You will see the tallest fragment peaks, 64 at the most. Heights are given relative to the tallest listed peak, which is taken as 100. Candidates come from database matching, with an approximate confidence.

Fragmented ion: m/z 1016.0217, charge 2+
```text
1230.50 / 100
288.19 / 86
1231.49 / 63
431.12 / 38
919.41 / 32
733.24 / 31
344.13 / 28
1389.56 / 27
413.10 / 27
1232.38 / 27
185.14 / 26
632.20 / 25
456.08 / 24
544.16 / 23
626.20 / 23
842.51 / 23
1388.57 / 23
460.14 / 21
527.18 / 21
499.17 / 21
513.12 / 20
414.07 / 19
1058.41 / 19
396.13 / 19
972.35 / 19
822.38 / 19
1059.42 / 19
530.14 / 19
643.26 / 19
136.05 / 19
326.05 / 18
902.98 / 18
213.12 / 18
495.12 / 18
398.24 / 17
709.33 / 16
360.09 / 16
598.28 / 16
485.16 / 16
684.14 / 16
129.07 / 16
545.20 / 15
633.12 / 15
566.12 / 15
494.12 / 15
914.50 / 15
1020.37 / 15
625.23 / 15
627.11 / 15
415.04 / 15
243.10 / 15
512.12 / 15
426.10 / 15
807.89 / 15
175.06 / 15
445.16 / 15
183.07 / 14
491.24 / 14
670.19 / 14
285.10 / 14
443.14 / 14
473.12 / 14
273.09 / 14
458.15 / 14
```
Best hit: ISSANAVSAPLTWC[Carbamidomethyl]IGDLR, firm
Modified residues: carbamidomethylation on C14 | Mass error: +1.6 ppm | Share of listed intensity explained: 40% | Bond coverage: 10 of 18 | Organism: Drosophila melanogaster | Measured neutral mass: 2030.029 Da | Residues whose order the peaks leave open: I1-N5, S8-A9, P10-L11, C14-I15, G16-D17
Fragment assignments:
175.06 y1
288.19 y2
460.14 y4
733.24 y6
919.41 y7
1020.37 y8
1230.50 y10
1388.57 y12
473.12 b5
544.16 b6
643.26 b7
443.14 y4-17
183.07 b2-18
456.08 b5-17
527.18 b6-17
625.23 b7-18
626.20 b7-17
445.16 a5
1231.49 y10 13C

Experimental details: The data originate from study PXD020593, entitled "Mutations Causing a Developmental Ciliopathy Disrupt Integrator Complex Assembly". Species listed for the study: Drosophila melanogaster and Homo sapiens. Sample conditions: strain: S2. The digesting enzyme was trypsin. Instrument = Orbitrap Fusion. Fragment masses are of low resolution, good to about 0.5 m/z.